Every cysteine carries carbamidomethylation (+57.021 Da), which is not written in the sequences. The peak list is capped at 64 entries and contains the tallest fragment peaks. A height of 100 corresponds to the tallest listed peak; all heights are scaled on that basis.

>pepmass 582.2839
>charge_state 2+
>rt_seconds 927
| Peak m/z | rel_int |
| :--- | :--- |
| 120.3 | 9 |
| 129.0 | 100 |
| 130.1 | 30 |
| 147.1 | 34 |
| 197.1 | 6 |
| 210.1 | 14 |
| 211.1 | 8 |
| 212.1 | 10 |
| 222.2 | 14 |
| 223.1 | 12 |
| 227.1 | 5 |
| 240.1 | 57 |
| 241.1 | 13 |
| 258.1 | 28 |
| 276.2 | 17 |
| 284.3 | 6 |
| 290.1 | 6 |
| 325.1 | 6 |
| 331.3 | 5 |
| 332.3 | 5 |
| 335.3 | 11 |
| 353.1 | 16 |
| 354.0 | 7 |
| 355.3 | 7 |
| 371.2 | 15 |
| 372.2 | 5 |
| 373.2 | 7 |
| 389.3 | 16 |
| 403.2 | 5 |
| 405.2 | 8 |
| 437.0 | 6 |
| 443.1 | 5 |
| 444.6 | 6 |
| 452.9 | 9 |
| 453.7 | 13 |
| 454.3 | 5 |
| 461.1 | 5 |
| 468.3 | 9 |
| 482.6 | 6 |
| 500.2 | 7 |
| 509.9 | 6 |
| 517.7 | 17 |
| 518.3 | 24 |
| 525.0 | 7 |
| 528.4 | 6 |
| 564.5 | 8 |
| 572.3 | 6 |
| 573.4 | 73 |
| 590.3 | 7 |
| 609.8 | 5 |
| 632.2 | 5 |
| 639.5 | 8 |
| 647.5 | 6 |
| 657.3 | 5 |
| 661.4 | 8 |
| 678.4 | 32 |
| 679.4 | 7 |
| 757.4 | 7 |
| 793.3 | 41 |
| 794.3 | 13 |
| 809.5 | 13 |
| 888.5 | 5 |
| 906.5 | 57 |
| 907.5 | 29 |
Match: QEM[Oxidation]IEELQK (55%) or MEEEQKLEK (10%) or QEIM[Oxidation]EELQK (10%)
Observed mass: 1162.553 Da
Fragment ions (top candidate):
  129.0 y1-H2O
  147.1 y1
  240.1 b2-H2O
  258.1 b2
  371.2 y3-NH3 or y6-H2O 2+
  405.2 b3
  453.7 y7 2+
  518.3 b4
  573.4 prec-H2O 2+
  647.5 b5
  888.5 y7-H2O
  906.5 y7
  907.5 y7 13C

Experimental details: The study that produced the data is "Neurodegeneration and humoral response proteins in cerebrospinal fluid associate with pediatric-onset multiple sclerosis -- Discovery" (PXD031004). Sample species: Homo sapiens. The sample: material: cerebrospinal fluid; time: first demyelinating attack. Proteins were proteolysed with trypsin. Measured on Orbitrap Fusion. Fragment masses are of low resolution, good to about 0.5 m/z.